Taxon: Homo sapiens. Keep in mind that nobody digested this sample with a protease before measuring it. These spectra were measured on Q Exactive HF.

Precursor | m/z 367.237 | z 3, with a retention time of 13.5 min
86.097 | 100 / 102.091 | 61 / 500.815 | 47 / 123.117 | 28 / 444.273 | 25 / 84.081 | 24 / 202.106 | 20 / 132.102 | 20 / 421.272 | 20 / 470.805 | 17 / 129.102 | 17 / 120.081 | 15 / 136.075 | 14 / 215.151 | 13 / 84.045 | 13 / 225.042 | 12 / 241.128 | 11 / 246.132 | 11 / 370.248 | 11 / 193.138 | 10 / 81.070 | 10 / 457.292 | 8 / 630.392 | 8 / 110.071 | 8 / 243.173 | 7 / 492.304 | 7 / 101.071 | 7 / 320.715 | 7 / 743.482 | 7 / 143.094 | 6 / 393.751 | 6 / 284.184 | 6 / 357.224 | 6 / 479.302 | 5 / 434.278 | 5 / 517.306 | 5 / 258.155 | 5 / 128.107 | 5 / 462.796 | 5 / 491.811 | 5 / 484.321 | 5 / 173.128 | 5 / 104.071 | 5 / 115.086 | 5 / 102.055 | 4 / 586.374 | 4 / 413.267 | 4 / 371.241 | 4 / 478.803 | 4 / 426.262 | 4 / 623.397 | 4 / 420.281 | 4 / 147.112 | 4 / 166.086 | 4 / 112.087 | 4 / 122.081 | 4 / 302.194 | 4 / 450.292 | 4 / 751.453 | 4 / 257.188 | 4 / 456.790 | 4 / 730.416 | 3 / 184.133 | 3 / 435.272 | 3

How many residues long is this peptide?
Length: 9 residues.

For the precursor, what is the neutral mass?
1098.689 Da, from (m/z − 1.00728) × 3.

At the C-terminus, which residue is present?
Residue: leucine or isoleucine (L/I).

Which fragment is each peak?
| m/z | ion |
|---|---|
| 84.045 | imm Q-NH3 |
| 86.097 | imm L/I |
| 101.071 | imm Q |
| 112.087 | imm R-NH3 |
| 132.102 | y1 |
| 173.128 | a2 |
| 357.224 | b3 |
| 370.248 | b6(2+) |
| 371.241 | int TRI |
| 434.278 | b7(2+) |
| 450.292 | y7(2+) |
| 484.321 | int TRIL |
| 491.811 | y8-H2O(2+) |
| 492.304 | y8-NH3(2+) |
| 500.815 | y8(2+) |
| 517.306 | y4 |
| 630.392 | y5 |
| 743.482 | y6 |

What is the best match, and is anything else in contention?
VTRILRQTL - 99%

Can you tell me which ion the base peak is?
m/z 86.097: imm L/I, the immonium ion of leucine or isoleucine.